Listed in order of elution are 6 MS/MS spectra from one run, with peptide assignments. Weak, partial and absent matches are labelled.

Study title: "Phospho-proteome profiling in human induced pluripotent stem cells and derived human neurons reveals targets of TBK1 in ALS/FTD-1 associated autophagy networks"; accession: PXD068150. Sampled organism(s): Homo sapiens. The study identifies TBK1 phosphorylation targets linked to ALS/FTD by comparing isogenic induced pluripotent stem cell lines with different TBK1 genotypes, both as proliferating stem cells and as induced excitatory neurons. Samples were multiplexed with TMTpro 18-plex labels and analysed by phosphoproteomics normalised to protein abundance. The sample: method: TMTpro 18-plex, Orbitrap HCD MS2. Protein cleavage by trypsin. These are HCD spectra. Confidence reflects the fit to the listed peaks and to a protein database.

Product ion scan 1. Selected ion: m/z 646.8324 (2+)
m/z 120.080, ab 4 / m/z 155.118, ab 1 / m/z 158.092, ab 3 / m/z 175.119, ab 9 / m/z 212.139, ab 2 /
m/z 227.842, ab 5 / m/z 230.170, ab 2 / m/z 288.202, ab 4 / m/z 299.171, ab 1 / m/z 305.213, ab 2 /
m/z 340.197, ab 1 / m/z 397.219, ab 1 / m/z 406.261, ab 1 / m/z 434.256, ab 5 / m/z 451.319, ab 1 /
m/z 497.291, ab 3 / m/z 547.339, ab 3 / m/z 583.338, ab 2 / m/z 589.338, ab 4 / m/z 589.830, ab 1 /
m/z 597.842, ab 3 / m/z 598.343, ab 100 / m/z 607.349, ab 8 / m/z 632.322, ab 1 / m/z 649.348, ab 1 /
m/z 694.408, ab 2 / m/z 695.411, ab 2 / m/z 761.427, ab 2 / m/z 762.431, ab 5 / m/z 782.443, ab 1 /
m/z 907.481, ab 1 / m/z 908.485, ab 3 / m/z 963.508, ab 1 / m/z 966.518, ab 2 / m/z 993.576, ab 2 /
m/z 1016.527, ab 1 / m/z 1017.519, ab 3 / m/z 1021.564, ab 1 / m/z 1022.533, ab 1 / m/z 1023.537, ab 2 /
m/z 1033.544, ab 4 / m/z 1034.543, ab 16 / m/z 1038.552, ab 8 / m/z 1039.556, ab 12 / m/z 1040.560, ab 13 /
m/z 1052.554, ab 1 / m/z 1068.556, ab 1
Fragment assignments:
* 175.119 = y1
* 288.202 = y2
* 434.256 = b1
* 547.339 = b2
* 694.408 = b3
* 158.092 = y1-NH3
* 761.427 = y7-H3PO4
* 907.481 = b6-H3PO4
* 406.261 = a1
* 597.842 = precursor-H3PO4++
* 120.080 = immonium F
* 305.213 = whole tag
Putative peptide: (tmtpro)-EIFS(ph)GSLR
P(correct): 50%
Other contenders: (tmtpro)-EIFSGS(ph)LR, 50%
The doubt is over which residue is modified.
Protein: Very large A-kinase anchor protein (CRYBG3, Q68DQ2)
Organism: Homo sapiens

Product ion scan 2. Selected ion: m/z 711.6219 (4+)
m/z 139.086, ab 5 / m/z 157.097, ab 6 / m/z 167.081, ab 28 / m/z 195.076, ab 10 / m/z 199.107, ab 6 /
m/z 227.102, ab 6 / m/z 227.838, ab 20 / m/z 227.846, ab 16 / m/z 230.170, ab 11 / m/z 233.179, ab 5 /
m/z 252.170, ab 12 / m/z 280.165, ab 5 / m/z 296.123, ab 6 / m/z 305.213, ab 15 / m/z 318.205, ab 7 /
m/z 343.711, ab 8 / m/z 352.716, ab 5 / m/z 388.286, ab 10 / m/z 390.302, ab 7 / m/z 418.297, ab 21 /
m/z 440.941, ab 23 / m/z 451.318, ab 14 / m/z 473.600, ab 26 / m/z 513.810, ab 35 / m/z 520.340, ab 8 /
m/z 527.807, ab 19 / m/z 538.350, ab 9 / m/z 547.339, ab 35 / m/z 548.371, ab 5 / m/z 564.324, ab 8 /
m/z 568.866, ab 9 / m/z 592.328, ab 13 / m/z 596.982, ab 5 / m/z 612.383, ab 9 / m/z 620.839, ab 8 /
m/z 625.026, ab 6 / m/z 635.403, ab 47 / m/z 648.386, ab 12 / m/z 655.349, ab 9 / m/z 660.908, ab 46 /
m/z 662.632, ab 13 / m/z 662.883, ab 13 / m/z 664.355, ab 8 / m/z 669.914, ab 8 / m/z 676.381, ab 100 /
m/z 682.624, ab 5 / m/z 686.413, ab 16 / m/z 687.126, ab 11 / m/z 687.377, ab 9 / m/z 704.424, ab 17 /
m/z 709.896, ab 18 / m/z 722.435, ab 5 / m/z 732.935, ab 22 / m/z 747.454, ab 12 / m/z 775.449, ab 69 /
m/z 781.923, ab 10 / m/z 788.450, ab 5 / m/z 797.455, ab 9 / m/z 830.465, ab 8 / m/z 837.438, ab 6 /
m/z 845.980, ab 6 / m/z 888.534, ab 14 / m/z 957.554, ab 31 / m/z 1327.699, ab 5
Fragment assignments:
* 451.318 = y1
* 538.350 = y2
* 635.403 = y3
* 318.205 = y3++
* 709.896 = y7++
* 473.600 = y7+++
* 781.923 = y9++
* 596.982 = y11+++
* 418.297 = b1
* 547.339 = b2
* 676.381 = b3
* 775.449 = b4
* 888.534 = b5
* 520.340 = y2-H2O
* 704.424 = y4-H3PO4
* 352.716 = y4-H3PO4++
* 568.866 = y5-H3PO4++
* 612.383 = y6-H3PO4++
* 660.908 = y7-H3PO4++
* 732.935 = y9-H3PO4++
* 797.455 = y10-H3PO4++
* 837.438 = y10-H2O++
* 845.980 = y11-H3PO4++
* 957.554 = b6-H3PO4
* 1327.699 = b10-H3PO4
* 390.302 = a1
* 648.386 = a3
* 747.454 = a4
* 687.126 = precursor-H3PO4++++
* 199.107 = int(PE-CO)
* 227.102 = int(PE)
* 305.213 = whole tag
* 687.377 = precursor-H3PO4++++ iso1
Putative peptide: (tmtpro)-IEEVLS(ph)PEGSPSK(tmtpro)S(ph)PSK(tmtpro)
P(correct): 98%
PTMs: a TMTpro tag on the N-terminus, phosphorylation on S6, a TMTpro tag on K13, phosphorylation on S14 and a TMTpro tag on K17
Protein: Gamma-adducin (ADD3, Q9UEY8)
Organism: Homo sapiens

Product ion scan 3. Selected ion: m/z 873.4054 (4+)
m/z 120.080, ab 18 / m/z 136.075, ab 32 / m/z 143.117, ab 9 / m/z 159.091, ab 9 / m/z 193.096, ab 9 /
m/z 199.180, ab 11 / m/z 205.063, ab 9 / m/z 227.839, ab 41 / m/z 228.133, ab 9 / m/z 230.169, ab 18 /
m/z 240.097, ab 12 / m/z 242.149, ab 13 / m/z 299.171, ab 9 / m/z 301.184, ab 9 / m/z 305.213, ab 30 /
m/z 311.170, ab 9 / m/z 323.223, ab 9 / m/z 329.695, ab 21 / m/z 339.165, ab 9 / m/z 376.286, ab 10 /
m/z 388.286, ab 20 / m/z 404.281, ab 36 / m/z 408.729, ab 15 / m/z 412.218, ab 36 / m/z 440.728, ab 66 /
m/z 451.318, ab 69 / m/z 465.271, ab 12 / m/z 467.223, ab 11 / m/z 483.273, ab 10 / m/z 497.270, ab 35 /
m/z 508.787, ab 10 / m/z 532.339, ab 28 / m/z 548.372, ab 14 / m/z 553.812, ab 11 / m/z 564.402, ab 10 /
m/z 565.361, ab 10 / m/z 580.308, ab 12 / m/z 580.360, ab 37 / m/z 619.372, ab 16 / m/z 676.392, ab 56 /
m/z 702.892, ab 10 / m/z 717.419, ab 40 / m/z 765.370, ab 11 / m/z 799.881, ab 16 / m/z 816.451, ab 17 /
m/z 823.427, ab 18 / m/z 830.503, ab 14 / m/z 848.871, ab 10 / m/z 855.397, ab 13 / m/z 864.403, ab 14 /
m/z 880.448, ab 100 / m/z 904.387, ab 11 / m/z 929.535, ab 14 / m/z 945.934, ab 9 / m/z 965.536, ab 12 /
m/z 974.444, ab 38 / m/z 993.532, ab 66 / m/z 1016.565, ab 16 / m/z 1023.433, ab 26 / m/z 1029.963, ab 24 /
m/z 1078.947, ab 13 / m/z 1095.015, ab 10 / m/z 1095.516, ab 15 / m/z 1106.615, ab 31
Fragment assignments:
* 451.318 = y1
* 580.360 = y2
* 717.419 = y3
* 830.503 = y4
* 1016.565 = y6
* 508.787 = y6++
* 404.281 = b1
* 532.339 = b2
* 619.372 = b3
* 676.392 = b4
* 823.427 = b5
* 880.448 = b6
* 993.532 = b7
* 1106.615 = b8
* 765.370 = y11-H3PO4++
* 848.871 = y12-H3PO4++
* 1023.433 = y15-H3PO4++
* 816.451 = b6-CH4SO
* 929.535 = b7-CH4SO
* 376.286 = a1
* 965.536 = a7
* 205.063 = int(GM(ox))
* 242.149 = int(LQ)
* 299.171 = int(LQG)
* 136.075 = immonium Y
* 305.213 = whole tag
Putative peptide: (tmtpro)-VQSGM(ox)GLILQGYES(ph)GS(ph)EEEGEIHEK(tmtpro)
P(correct): 95%
PTMs: a TMTpro tag on the N-terminus, oxidation on M5, phosphorylation on S14, phosphorylation on S16 and a TMTpro tag on K25
Protein: Serine/threonine-protein kinase PRP4 homolog (PRP4K, Q13523)
Organism: Homo sapiens

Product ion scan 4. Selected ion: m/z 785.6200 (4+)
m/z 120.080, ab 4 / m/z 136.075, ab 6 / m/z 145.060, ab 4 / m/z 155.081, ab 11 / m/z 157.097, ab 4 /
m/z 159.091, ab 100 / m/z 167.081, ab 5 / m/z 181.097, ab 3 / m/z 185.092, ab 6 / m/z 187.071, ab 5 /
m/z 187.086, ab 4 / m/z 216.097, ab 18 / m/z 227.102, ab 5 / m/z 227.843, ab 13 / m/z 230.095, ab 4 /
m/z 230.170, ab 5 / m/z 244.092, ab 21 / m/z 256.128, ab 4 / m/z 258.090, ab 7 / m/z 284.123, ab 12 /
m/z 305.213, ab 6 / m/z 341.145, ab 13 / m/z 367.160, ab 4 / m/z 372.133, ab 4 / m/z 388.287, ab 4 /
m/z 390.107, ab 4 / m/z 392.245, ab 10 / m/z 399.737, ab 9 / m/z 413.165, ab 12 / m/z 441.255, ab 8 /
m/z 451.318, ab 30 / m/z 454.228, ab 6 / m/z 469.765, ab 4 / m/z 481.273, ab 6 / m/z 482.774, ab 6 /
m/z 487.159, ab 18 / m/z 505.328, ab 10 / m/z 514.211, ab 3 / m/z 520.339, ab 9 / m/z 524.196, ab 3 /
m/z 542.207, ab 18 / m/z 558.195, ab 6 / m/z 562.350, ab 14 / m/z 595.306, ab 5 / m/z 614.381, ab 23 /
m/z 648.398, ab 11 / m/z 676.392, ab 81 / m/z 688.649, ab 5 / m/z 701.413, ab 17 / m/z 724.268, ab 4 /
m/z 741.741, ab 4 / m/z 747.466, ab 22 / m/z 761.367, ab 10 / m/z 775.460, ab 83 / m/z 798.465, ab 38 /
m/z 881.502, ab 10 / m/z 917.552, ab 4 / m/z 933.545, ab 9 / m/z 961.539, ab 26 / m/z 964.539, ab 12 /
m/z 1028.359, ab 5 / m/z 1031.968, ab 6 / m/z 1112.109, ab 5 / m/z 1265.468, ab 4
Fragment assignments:
* 451.318 = y1
* 614.381 = y2
* 701.413 = y3
* 798.465 = y4
* 399.737 = y4++
* 392.245 = b1
* 505.328 = b2
* 562.350 = b3
* 676.392 = b4
* 775.460 = b5
* 961.539 = b6
* 881.502 = y5-H3PO4
* 441.255 = y5-H3PO4++
* 648.398 = a4
* 747.466 = a5
* 933.545 = a6
* 155.081 = int(PG)
* 157.097 = int(PS-CO)
* 167.081 = int(PS-H2O)
* 185.092 = int(PS)
* 187.071 = int(GE)
* 227.102 = int(EP)
* 230.095 = int(PC(cam)-CO)
* 258.090 = int(PC(cam))
* 284.123 = int(PGE)
* 372.133 = int(PC(cam)N)
* 390.107 = int(C(cam)ND)
* 413.165 = int(PGEE)
* 487.159 = int(PC(cam)ND)
* 542.207 = int(PGEEE)
* 558.195 = int(PC(cam)NDA)
* 136.075 = immonium Y
* 159.091 = immonium W
* 305.213 = whole tag
Putative peptide: (tmtpro)-SLGNVWPGEEEPC(cam)NDATT(ph)PSYK(tmtpro)
P(correct): 98%
PTMs: a TMTpro tag on the N-terminus, carbamidomethylation on C13, phosphorylation on T18 and a TMTpro tag on K22
Protein: BEN domain-containing protein 3 (BEND3, Q5T5X7)
Organism: Homo sapiens

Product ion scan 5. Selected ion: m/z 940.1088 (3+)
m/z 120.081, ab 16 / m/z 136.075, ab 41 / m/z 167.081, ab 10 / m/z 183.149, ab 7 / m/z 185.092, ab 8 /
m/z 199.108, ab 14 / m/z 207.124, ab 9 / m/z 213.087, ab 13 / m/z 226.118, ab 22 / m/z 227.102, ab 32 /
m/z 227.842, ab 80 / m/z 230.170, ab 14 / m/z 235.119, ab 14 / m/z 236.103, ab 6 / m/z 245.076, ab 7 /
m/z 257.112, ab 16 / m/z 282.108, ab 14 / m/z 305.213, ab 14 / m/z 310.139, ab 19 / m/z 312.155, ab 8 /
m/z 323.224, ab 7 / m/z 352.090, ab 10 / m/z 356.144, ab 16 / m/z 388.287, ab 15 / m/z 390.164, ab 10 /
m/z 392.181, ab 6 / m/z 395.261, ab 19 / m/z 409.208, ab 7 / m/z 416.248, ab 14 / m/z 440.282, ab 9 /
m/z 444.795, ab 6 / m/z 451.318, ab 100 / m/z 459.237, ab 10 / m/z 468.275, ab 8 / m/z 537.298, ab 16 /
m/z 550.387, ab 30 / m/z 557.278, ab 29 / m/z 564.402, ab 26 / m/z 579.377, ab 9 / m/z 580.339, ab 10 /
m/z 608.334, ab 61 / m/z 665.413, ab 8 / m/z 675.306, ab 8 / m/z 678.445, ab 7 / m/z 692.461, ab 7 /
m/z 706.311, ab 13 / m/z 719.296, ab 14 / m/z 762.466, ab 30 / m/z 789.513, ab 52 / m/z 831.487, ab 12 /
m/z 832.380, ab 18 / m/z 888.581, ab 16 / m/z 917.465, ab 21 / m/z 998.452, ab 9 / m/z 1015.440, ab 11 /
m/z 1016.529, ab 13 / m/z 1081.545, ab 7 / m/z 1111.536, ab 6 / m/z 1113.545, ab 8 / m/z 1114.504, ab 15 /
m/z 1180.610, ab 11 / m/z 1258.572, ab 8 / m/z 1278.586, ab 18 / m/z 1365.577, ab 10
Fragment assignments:
* 451.318 = y1
* 550.387 = y2
* 665.413 = y3
* 762.466 = y4
* 1113.545 = y7
* 557.278 = y7++
* 468.275 = b1
* 706.311 = b3
* 1015.440 = b6
* 1114.504 = b7
* 831.487 = y5-H3PO4
* 416.248 = y5-H3PO4++
* 537.298 = b2-H3PO4
* 608.334 = b3-H3PO4
* 917.465 = b6-H3PO4
* 1016.529 = b7-H3PO4
* 440.282 = a1
* 310.139 = int(PPD)
* 312.155 = int(PDV)
* 352.090 = int(PSS(ph))
* 392.181 = int(YLD)
* 409.208 = int(PPDV)
* 136.075 = immonium Y
* 305.213 = whole tag
Putative peptide: (tmtpro)-YS(ph)APPDVYLDEAPSS(ph)PDVK(tmtpro)
P(correct): 98%
PTMs: a TMTpro tag on the N-terminus, phosphorylation on S2, phosphorylation on S15 and a TMTpro tag on K19
Protein: Serine/threonine-protein kinase WNK2 (WNK2, Q9Y3S1)
Organism: Homo sapiens

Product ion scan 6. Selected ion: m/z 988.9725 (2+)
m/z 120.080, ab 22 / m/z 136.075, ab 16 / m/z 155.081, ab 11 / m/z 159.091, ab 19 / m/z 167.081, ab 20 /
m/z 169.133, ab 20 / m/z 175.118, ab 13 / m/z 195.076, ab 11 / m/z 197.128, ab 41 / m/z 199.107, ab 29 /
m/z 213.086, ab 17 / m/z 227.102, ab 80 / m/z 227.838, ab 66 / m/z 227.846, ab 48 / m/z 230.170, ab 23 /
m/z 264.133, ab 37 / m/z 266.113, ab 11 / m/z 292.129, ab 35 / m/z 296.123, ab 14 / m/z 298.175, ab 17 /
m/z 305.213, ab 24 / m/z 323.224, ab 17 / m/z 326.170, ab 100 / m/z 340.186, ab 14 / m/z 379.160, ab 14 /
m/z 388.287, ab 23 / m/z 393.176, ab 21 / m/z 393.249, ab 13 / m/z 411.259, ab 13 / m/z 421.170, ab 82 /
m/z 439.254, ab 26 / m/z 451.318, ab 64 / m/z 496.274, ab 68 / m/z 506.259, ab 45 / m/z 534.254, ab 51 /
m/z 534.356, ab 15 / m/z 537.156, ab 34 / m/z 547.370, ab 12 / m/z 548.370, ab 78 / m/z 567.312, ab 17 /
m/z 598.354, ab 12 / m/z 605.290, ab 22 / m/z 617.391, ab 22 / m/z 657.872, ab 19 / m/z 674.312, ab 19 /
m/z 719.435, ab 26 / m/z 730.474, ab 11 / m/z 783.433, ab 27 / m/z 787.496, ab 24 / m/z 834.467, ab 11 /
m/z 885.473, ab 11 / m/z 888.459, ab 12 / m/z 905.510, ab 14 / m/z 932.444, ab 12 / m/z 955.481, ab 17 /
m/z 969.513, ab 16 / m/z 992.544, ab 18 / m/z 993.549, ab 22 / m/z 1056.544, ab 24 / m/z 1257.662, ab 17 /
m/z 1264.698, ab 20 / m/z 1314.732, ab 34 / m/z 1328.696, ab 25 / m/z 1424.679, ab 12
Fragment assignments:
* 451.318 = y1
* 598.354 = y2
* 783.433 = y4
* 969.513 = y5
* 1056.544 = y6
* 537.156 = b4
* 534.356 = y2-CH4SO
* 719.435 = y4-CH4SO
* 905.510 = y5-CH4SO
* 992.544 = y6-CH4SO
* 213.086 = b2-H3PO4
* 159.091 = immonium W
* 305.213 = whole tag
* 993.549 = y6-CH4SO iso1
Putative peptide: (ac)-TS(ph)PEIASLSWGQM(ox)K(tmtpro)
P(correct): 80%
Other contenders: (ac)-T(ph)SPEIASLSWGQM(ox)K(tmtpro), 5%
The doubt is over which residue is modified.
Protein: Mth938 domain-containing protein (AAMDC, Q9H7C9)
Organism: Homo sapiens